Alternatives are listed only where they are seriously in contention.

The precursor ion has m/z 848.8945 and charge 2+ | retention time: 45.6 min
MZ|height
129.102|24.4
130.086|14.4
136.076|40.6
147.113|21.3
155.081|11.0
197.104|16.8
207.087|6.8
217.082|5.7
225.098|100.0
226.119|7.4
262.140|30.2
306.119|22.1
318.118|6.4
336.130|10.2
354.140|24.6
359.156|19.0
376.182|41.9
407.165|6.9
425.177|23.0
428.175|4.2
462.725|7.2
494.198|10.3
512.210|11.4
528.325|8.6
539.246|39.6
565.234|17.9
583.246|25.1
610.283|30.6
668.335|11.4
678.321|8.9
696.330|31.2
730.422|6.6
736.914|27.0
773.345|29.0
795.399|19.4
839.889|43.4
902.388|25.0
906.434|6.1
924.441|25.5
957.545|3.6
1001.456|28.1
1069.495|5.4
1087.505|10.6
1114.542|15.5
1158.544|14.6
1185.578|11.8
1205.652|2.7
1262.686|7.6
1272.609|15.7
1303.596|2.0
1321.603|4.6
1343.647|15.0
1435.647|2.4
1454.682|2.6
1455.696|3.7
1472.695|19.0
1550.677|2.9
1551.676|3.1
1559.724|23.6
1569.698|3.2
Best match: HSEASAIVEYAYNDK (confident)
Mods: none
Precursor mass error: +0.2 ppm
Intensity explained: 89%
Cleavages seen: 14 of 14
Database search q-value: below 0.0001
Labelled peaks:
mz,ion
129.10,y1-18
130.09,y1-17
136.08,Y immonium
147.11,y1
197.10,a2
207.09,b2-18
217.08,int SE
225.10,b2
262.14,y2
336.13,b3-18
354.14,b3
359.16,y3-17
376.18,y3
407.17,b4-18
425.18,b4
462.73,b9^2
494.20,b5-18
512.21,b5
539.25,y4
565.23,b6-18
583.25,b6
610.28,y5
668.34,a7
678.32,b7-18
696.33,b7
773.35,y6
795.40,b8
839.89,p-18^2
902.39,y7
906.43,b9-18
924.44,b9
1001.46,y8
1069.50,b10-18
1087.51,b10
1114.54,y9
1158.54,b11
1185.58,y10
1272.61,y11
1303.60,b12-18
1321.60,b12
1343.65,y12
1435.65,b13
1454.68,y13-18
1455.70,y13-18 iso1
1472.70,y13
1550.68,b14
1551.68,b14 iso1
1559.72,y14
Probable co-eluting peptide: GPAPLGTFQVTTPQRK, charge 2, m/z 849.47; its peaks: b2 155.08, b3 226.12, y4 528.33, y6 730.42, y8 957.55, y11 1262.69

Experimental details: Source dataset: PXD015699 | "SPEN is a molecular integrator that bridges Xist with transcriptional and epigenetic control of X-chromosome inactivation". The sample is from Mus musculus. Nuclear extracts from 50 million cells, sonication and Benzonase digestion, overnight GFP-trap magnetic agarose immunoprecipitation, five washes. Conditions of this sample: material: nuclear extract; extract: GFP-trap immunoprecipitate. Digestion protease: trypsin. These are HCD spectra acquired on Q Exactive HF-X.